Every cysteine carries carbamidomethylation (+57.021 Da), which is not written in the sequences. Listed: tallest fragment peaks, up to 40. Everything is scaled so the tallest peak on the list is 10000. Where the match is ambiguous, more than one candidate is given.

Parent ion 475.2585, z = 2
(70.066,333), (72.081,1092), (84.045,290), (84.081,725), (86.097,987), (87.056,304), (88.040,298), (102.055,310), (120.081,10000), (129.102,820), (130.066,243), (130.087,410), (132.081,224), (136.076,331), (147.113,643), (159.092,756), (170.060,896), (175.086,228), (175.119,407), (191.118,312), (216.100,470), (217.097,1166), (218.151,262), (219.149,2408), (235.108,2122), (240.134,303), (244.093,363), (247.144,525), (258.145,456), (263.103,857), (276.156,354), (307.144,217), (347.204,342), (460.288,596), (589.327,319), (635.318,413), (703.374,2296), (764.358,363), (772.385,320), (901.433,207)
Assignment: FVNELATR, high
Modified residues: none
Monoisotopic mass: 948.5029 Da
Error: -0.5 ppm
Intensity explained: 60%
Backbone bonds with an ion: 5 of 7
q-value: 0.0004
Protein: Fumarate reductase (BJF96_g720, A0A2J8E302)
Species: Verticillium dahliae
Neutral mass: 948.502 Da
Order not shown by the fragments: F1-V2, A6-T7
Explained peaks: immonium F 120.081; a2 219.149; y6 703.374; immonium V 72.081; immonium L/I 86.097; y4 460.288; b2 247.144; y1 175.119; internal-NE 244.093; y3 347.204; y5 589.327; immonium E 102.055; immonium N 87.056; immonium E-H2O 84.045

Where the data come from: Taxonomy: Verticillium dahliae JR2. Recorded for this sample: strain: JR2; material: mycelium; medium: simulated xylem medium; time: 2 days; extract: GFP pull-down eluate. Enzyme used for proteolysis: trypsin. Instrument used: Q Exactive HF. Where isotope peaks gave a fragment's charge, it was converted to its singly charged m/z.